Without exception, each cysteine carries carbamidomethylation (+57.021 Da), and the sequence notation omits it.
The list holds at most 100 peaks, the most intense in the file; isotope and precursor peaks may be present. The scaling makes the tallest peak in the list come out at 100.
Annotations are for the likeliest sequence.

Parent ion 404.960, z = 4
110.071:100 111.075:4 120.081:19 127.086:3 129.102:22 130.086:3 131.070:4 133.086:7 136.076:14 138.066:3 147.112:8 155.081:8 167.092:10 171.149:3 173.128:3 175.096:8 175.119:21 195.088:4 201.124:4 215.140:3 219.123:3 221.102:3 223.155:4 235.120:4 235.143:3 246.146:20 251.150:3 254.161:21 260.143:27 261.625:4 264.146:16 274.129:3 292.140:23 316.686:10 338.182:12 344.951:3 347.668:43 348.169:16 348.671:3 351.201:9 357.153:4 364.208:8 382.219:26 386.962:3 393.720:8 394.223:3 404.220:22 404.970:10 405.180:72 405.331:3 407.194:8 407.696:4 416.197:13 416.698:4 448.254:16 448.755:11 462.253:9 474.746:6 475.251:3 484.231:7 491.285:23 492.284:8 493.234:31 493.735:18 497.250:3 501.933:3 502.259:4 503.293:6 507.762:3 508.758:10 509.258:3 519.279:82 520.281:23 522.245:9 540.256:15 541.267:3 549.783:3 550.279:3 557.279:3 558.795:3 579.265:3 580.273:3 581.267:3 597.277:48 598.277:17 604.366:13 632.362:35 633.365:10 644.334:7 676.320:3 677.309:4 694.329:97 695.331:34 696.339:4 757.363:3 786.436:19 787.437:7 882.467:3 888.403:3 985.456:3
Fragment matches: y1 +R at 175.119; y12^3 at 501.933; imm H at 110.071; imm F at 120.081; imm Y at 136.076; imm H isotope at 111.075
Peptide call: (+42.01)-AEYLLPGHFCLVR (long shot, 35%)
Neutral mass: 1615.811 Da

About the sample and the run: Organism of origin: Homo sapiens. Fragmentation mode: HCD.